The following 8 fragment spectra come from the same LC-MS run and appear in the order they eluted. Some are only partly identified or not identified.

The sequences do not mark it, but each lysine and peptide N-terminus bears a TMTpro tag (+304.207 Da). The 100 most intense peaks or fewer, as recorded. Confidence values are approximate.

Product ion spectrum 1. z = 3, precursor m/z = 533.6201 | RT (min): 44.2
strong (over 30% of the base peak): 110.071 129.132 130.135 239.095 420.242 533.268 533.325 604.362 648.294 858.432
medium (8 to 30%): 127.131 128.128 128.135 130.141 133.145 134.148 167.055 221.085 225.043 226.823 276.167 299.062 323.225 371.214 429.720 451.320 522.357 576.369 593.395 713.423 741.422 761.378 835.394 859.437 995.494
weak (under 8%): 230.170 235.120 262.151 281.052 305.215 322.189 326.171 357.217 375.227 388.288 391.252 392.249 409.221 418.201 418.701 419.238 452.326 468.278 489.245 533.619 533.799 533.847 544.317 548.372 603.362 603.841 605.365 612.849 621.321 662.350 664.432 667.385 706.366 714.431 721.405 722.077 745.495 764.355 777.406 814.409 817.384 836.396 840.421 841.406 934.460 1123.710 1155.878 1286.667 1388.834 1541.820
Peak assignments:
276.167  y2
648.294  y5
761.378  y6
858.432  y7
429.720  y7++
995.494  y8
420.242  b1
604.362  b3
741.422  b4
371.214  b4++
662.350  b9++
840.421  y7-H2O
841.406  y7-NH3
489.245  y8-H2O++
392.249  a1
576.369  a3
713.423  a4
533.619  p+++
235.120  internal HP
322.189  internal IAH
419.238  internal IAHP
110.071  immonium H
305.215  cleaved tag
127.131  reporter
128.128  reporter
128.135  reporter
129.132  reporter
130.135  reporter
130.141  reporter
133.145  reporter
134.148  reporter
605.365  b3 isotope
714.431  a4 isotope
859.437  y7 isotope
Peptide candidates:
- DIAHPLNQ[+0.9840]ETR, 0.55
- DIAHPLN[+0.9840]QETR, 0.40

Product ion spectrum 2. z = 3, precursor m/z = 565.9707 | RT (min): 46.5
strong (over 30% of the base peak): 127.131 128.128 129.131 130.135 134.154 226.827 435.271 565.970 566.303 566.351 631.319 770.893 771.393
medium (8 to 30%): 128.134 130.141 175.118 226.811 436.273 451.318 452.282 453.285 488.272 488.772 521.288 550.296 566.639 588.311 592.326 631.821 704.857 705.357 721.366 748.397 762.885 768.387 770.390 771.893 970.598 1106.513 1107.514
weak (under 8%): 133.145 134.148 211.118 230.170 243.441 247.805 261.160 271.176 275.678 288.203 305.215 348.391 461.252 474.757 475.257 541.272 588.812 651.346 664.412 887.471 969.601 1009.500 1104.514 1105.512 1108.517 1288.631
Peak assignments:
175.118  y1
288.203  y2
435.271  y3
550.296  y4
651.346  y5
748.397  y6
488.272  y8++
588.311  y10++
521.288  b2
592.326  b3
721.366  b4
474.757  b6++
631.319  b9++
704.857  b10++
271.176  y2-NH3
887.471  y7-NH3
565.970  p+++
261.160  internal FI
305.215  cleaved tag
127.131  reporter
128.128  reporter
128.134  reporter
129.131  reporter
130.135  reporter
130.141  reporter
133.145  reporter
134.148  reporter
134.154  reporter
436.273  y3 isotope
475.257  b6++ isotope
566.303  p+++ isotope
566.639  p+++ 2nd isotope
588.812  y10++ isotope
631.821  b9++ isotope
705.357  b10++ isotope
Peptide candidates:
- SEAEARPTN[+0.9840]FIR, 0.99
Bond coverage: 9 of 11
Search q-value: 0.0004

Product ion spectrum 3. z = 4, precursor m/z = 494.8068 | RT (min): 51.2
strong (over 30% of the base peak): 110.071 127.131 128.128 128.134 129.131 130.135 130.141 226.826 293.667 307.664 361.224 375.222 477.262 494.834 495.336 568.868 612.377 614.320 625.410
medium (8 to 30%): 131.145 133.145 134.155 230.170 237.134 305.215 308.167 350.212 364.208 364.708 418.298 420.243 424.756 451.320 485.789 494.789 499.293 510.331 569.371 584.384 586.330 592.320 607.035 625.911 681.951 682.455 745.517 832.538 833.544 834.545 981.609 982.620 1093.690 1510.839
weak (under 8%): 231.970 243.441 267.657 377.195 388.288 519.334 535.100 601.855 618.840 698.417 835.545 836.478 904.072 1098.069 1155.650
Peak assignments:
451.320  y1
519.334  y4++
568.868  y5++
625.410  y6++
681.951  y7++
420.243  b1
477.262  b2
614.320  b3
307.664  b3++
364.208  b4++
586.330  a3
110.071  immonium H
305.215  cleaved tag
127.131  reporter
128.128  reporter
128.134  reporter
129.131  reporter
130.135  reporter
130.141  reporter
131.145  reporter
133.145  reporter
134.155  reporter
308.167  b3++ isotope
364.708  b4++ isotope
569.371  y5++ isotope
625.911  y6++ isotope
682.455  y7++ isotope
Peptide candidates:
- DGHLIVN[-17.0265]GKK, 0.75
- none of these, 0.25

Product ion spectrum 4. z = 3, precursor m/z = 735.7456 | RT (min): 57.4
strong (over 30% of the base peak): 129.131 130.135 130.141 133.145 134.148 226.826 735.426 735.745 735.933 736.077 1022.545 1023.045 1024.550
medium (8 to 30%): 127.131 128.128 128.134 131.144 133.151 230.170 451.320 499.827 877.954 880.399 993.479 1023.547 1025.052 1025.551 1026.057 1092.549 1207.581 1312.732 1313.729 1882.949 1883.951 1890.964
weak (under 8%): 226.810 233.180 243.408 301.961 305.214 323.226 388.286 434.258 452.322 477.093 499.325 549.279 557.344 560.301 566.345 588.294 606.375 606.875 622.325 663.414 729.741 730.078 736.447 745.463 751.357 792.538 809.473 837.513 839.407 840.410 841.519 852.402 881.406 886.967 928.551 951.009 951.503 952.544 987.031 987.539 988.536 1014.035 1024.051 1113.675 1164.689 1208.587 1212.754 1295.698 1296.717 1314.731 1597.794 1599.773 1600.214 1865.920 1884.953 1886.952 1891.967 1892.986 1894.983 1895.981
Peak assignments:
451.320  y1
566.345  y2
499.827  y3++
1113.675  y4
557.344  y4++
1212.754  y5
606.875  y5++
663.414  y6++
809.473  y8++
588.294  b3
751.357  b4
880.399  b5
993.479  b6
1092.549  b7
1207.581  b8
877.954  b10++
560.301  a3
852.402  a5
729.741  p-H2O+++
735.745  p+++
305.214  cleaved tag
127.131  reporter
128.128  reporter
128.134  reporter
129.131  reporter
130.135  reporter
130.141  reporter
131.144  reporter
133.145  reporter
133.151  reporter
134.148  reporter
452.322  y1 isotope
730.078  p-H2O+++ isotope
736.077  p+++ isotope
881.406  b5 isotope
1208.587  b8 isotope
Peptide candidates:
- D[-18.0106]GEYEIVDKDK, 0.65
- DGE[-18.0106]YEIVDKDK, 0.25

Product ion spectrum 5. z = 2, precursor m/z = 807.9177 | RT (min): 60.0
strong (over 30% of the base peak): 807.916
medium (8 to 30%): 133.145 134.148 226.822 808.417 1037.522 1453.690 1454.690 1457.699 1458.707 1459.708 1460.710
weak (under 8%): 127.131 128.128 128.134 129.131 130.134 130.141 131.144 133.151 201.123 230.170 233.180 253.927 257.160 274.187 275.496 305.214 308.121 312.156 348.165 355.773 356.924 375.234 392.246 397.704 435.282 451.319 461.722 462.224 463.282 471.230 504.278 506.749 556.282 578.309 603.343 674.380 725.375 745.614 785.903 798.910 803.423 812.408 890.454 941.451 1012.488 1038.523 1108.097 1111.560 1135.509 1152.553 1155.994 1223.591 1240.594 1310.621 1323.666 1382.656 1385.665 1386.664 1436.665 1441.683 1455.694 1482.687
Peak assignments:
274.187  y2
375.234  y3
504.278  y4
603.343  y5
674.380  y6
803.423  y7
890.454  y8
1037.522  y9
1152.553  y10
1223.591  y11
392.246  b1
463.282  b2
578.309  b3
725.375  b4
812.408  b5
941.451  b6
1012.488  b7
1111.560  b8
1240.594  b9
257.160  y2-NH3
435.282  a2
798.910  p-H2O++
807.916  p++
305.214  cleaved tag
127.131  reporter
128.128  reporter
128.134  reporter
129.131  reporter
130.134  reporter
130.141  reporter
131.144  reporter
133.145  reporter
133.151  reporter
134.148  reporter
808.417  p++ isotope
1038.523  y9 isotope
Peptide candidates:
- SADFSEAVQ[+0.9840]TVR, 0.99
Bond coverage: 10 of 11
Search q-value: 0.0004

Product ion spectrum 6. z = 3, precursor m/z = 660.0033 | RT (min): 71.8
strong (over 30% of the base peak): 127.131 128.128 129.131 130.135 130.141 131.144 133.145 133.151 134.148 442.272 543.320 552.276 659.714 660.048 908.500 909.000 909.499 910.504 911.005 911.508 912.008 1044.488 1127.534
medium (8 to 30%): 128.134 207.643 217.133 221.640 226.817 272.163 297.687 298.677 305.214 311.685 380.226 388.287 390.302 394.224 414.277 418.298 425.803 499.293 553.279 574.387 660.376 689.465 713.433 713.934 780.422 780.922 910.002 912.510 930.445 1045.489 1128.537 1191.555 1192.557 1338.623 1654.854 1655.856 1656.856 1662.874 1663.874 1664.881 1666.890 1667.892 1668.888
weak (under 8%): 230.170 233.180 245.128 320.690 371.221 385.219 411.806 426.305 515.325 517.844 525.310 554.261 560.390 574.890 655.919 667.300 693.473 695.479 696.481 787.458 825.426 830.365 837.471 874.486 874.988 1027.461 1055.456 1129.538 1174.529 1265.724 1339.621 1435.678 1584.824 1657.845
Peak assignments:
554.261  y4
930.445  y7
1044.488  y8
1191.555  y9
1338.623  y10
1435.678  y11
442.272  b1
221.640  b1++
543.320  b2
272.163  b2++
320.690  b3++
394.224  b4++
825.426  b11++
1027.461  y8-NH3
1174.529  y9-NH3
525.310  b2-H2O
311.685  b3-H2O++
385.219  b4-H2O++
414.277  a1
515.325  a2
305.214  cleaved tag
127.131  reporter
128.128  reporter
128.134  reporter
129.131  reporter
130.135  reporter
130.141  reporter
131.144  reporter
133.145  reporter
133.151  reporter
134.148  reporter
1045.489  y8 isotope
1192.557  y9 isotope
1339.621  y10 isotope
Peptide candidates:
- HTPFFNGYRPQFY, 0.99
Bond coverage: 8 of 12
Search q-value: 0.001
Specificity: one end was not made by the enzyme

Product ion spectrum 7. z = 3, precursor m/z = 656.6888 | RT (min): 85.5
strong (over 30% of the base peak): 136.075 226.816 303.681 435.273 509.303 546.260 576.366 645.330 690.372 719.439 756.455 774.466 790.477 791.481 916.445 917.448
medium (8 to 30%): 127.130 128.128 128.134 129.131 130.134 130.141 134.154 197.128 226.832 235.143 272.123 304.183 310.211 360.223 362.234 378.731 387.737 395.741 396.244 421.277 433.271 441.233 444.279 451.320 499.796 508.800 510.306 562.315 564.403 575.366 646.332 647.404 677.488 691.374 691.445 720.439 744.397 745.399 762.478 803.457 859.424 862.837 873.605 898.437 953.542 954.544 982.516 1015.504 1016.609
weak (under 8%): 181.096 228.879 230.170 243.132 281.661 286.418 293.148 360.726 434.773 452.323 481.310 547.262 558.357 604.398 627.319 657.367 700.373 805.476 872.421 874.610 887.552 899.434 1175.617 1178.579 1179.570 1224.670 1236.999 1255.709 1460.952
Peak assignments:
546.260  y6
645.330  y7
744.397  y8
859.424  y9
916.445  y10
1015.504  y11
1178.579  y12
362.234  b1
509.303  b2
719.439  b4
790.477  b5
953.542  b6
627.319  y7-H2O
898.437  y10-H2O
481.310  a2
691.445  a4
762.478  a5
272.123  internal VGD
136.075  immonium Y
127.130  reporter
128.128  reporter
128.134  reporter
129.131  reporter
130.134  reporter
130.141  reporter
134.154  reporter
510.306  b2 isotope
547.262  y6 isotope
646.332  y7 isotope
720.439  b4 isotope
745.399  y8 isotope
791.481  b5 isotope
899.434  y10-H2O isotope
917.448  y10 isotope
954.544  b6 isotope
Peptide candidates:
- GFPLAYVGDVVGT[-18.0106]GSSR, 0.35
- GFPLAYVGDVVGTGS[-18.0106]SR, 0.25
- GFPLAYVGDVVGTGSS[-18.0106]R, 0.25
- none of these, 0.15

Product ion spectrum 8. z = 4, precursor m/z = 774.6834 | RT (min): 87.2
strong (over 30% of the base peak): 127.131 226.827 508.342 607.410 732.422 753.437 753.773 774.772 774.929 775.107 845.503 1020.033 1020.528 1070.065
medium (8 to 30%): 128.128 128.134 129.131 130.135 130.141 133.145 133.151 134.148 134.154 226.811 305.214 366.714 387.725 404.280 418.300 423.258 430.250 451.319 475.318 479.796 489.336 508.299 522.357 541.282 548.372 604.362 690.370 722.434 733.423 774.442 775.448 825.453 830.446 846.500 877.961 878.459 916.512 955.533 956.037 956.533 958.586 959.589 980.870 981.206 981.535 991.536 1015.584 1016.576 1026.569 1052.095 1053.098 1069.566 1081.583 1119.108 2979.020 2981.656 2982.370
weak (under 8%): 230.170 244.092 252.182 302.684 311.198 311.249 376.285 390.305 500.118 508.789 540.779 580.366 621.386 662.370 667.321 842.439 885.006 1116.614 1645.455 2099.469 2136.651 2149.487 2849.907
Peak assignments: none made
Peptide candidates: no peptide assigned

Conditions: Protease: trypsin. Note that the instrument was Orbitrap Fusion Lumos.